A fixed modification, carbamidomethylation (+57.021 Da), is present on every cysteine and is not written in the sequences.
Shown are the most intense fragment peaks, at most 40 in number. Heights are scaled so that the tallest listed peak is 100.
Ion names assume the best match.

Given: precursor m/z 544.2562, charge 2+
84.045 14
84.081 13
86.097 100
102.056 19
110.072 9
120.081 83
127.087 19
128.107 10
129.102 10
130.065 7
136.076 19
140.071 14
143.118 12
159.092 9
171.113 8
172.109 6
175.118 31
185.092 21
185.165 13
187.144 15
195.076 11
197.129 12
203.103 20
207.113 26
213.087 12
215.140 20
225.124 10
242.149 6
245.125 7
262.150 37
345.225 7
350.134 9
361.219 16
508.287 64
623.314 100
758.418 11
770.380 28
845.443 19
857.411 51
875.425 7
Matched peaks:
175.118 y1
262.150 y2
361.219 y3
508.287 y4
623.314 y5
770.380 y6
857.411 y7
245.125 y2-NH3
213.087 b2-H2O
102.056 a1
203.103 a2
350.134 int(SFD)
84.045 E-H2O immonium
120.081 F immonium
ID: ETSFDFVSR
Estimated probability: 0.99
Alternative assignments: -
PTMs: none | Chemical formula: C48H70N12O17 | Matched intensity: 54% | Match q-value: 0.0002 | Precursor neutral mass: 1086.498 Da

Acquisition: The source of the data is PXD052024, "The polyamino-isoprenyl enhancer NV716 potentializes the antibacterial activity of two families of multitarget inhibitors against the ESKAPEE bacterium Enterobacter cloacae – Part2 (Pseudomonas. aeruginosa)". Source species: Pseudomonas aeruginosa BWHPSA046. Sample conditions: strain: PAO1; material: total cell lysate; extract: streptavidin enrichment of desthiobiotin-clicked proteins. Protease used: trypsin. Spectrometer: Q Exactive Plus. Where isotope peaks gave a fragment's charge, it was converted to its singly charged m/z.